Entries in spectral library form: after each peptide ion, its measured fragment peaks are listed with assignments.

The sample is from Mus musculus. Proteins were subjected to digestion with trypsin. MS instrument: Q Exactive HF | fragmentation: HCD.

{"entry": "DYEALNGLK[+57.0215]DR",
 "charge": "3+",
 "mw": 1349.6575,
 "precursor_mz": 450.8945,
 "peaks": [[110.072,10],[119.050,3],[120.081,3],[129.103,9],[130.087,3],[131.118,8],[135.068,4],[136.076,48,"Imm-Y"],[141.102,3],[146.060,9],[147.113,3],[155.082,7],[157.134,16,"AL-CO internal"],[158.093,3,"y1-NH3"],[169.097,4],[172.072,3,"NG internal"],[173.092,12,"EA-CO internal"],[175.119,29,"y1"],[183.077,7,"EA-H2O internal"],[183.113,3],[185.129,5,"AL internal"],[186.124,4],[188.071,7],[191.082,6],[201.087,11,"EA internal"],[206.082,11],[208.097,2],[225.124,3],[228.135,5,"LN internal"],[233.092,10],[234.076,4],[240.135,3],[242.150,4],[243.134,3],[251.103,100,"a2"],[261.087,4,"b2-H2O"],[265.119,3],[279.098,6,"b2"],[285.156,4,"LNG internal"],[290.146,8,"y2"],[304.162,3],[323.188,3,"y5++"],[340.672,3],[353.218,2],[359.194,5],[371.696,3,"y6-NH3++"],[380.209,5,"y6++"],[417.243,3],[428.237,2,"y7-NH3++"],[430.241,3],[436.752,2,"y7++"],[467.226,3],[475.263,18,"y3"],[530.331,7],[580.321,6],[588.348,7,"y4"],[641.364,3],[645.369,30,"y5"],[659.373,19],[742.385,12,"y6-NH3"],[759.412,36,"y6"],[770.402,5],[787.432,6],[872.496,8,"y7"]]}
How sure: 90%